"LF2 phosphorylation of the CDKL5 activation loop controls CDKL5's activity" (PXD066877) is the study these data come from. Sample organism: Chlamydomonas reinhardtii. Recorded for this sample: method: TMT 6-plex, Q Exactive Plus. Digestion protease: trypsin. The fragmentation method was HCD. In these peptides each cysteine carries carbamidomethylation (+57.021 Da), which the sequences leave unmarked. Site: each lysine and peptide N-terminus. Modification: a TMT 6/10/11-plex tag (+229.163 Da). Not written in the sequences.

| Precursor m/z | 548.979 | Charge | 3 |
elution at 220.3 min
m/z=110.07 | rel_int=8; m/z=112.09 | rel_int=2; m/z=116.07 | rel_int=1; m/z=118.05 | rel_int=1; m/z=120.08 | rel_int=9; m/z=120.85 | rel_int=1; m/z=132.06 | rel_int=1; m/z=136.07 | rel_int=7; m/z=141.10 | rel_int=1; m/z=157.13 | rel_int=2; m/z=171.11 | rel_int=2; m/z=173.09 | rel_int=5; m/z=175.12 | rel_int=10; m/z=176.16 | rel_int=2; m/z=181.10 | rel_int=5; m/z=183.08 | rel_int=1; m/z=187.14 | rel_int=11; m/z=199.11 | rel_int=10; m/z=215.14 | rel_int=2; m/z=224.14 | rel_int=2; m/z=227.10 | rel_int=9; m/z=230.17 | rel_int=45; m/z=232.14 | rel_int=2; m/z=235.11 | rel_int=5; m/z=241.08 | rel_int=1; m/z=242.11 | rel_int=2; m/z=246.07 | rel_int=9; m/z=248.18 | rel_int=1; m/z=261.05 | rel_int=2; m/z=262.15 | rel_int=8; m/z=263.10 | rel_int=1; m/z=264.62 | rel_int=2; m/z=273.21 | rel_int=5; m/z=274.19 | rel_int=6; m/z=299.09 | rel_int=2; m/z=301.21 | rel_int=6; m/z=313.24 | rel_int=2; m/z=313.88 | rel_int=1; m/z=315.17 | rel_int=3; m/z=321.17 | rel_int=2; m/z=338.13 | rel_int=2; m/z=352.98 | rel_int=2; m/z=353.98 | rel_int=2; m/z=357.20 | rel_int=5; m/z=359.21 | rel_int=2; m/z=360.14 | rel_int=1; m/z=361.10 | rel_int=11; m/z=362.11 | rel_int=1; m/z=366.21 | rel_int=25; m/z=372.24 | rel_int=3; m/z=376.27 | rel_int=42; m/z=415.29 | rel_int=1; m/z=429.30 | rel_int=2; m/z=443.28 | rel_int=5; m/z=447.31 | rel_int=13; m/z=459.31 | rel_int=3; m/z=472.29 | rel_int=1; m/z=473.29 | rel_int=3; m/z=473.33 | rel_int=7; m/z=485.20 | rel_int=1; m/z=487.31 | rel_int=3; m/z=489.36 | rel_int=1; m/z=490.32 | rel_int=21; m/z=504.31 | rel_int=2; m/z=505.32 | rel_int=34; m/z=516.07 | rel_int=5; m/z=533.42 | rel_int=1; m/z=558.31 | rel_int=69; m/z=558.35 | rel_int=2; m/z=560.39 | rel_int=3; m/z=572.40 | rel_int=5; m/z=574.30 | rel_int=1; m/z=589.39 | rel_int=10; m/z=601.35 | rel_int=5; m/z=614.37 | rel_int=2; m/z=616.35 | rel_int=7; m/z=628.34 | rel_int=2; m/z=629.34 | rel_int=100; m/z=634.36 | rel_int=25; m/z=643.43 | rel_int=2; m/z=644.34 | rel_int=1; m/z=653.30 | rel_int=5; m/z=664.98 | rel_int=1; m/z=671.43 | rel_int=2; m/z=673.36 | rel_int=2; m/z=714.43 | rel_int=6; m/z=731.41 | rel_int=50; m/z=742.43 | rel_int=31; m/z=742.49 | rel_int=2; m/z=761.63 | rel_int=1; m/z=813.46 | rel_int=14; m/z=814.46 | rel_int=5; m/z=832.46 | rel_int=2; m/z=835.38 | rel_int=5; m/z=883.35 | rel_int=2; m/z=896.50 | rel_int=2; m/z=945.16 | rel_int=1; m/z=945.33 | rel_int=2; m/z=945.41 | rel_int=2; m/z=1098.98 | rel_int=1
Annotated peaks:
376.27	y1 +K
505.32	y2 +E
634.36	y3 +E
731.41	y4 +P
366.21	y4²⁺
832.46	y5 +T
301.21	b1 +A
372.24	b2 +A
443.28	b3 +A
558.31	b4 +D
629.34	b5 +A
742.43	b6 +L
813.46	b7 +A
487.31	y2-H2O
616.35	y3-H2O
357.20	y4-H2O²⁺
628.34	y10-H2O²⁺
896.50	b8-H2O
273.21	a1
415.29	a3
601.35	a5
714.43	a6
171.11	int(TP-CO)
173.09	int(AT)
181.10	int(TP-H2O)
199.11	int(TP)
227.10	int(PE)
230.17	tag ion
Candidate: AAADALATPEEK (99%)
Formula: C66[13C]8H123N15[15N]2O24
Share of listed intensity explained: 67%
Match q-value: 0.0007
From protein: Uncharacterized protein (CHLRE_09g400923v5, A0A2K3DF11)
Species: Chlamydomonas reinhardtii
Neutral mass: 1643.915 Da